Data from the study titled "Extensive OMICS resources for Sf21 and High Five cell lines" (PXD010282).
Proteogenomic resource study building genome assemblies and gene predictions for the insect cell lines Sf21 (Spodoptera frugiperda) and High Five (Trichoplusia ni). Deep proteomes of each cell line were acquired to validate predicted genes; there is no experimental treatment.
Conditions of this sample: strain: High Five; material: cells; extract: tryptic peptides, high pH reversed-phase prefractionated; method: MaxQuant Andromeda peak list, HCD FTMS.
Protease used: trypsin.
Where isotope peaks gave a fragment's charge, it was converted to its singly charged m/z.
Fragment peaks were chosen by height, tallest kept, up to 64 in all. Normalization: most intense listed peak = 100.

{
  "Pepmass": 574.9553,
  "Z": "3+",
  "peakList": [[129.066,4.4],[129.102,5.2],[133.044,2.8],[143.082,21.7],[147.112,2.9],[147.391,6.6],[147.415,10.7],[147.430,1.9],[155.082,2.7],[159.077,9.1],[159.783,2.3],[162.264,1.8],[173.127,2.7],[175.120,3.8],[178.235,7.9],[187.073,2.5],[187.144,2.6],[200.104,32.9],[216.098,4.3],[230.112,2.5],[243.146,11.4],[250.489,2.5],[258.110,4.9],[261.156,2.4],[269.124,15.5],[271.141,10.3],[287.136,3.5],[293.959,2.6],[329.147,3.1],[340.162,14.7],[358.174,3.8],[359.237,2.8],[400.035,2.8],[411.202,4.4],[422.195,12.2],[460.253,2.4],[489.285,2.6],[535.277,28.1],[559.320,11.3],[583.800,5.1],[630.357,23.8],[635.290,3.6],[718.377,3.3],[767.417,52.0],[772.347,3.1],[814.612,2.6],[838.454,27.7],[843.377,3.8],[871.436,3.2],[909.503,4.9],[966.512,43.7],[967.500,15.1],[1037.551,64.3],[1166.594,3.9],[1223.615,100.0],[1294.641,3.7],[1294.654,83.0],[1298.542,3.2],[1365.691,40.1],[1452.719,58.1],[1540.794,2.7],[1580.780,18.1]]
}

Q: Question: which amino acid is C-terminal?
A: Residue: arginine (R).

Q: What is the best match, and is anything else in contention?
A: AAGASAAGEAGAAHAAELAR, 99%

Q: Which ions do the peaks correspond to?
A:
ion	m/z
int AG	129.07
b2	143.08
int AS	159.08
y1	175.12
int GE	187.07
b3	200.10
int GAS	216.10
int ASA	230.11
a4	243.15
int AGE	258.11
b4	271.14
int AGAS	287.14
int AAGE	329.15
b5-H2O	340.16
b5	358.17
y3	359.24
b6-H2O	411.20
y5	559.32
y12++	583.80
y6	630.36
y7	767.42
y8	838.45
y10	966.51
y11	1037.55
y12	1166.59
y13	1223.62
y14	1294.65
y15	1365.69
y16	1452.72
y18	1580.78

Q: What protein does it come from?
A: GTPase-activating protein and VPS9 domain-containing protein 1 (LOC113494592, A0A7E5VKT0, Trichoplusia ni), residues 1323 to 1342.

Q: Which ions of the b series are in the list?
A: b2, b3, b4 and b5.

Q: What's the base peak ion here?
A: m/z 1223.615 = y13; the last 13 residues (GEAGAAHAAELAR), charge 1+.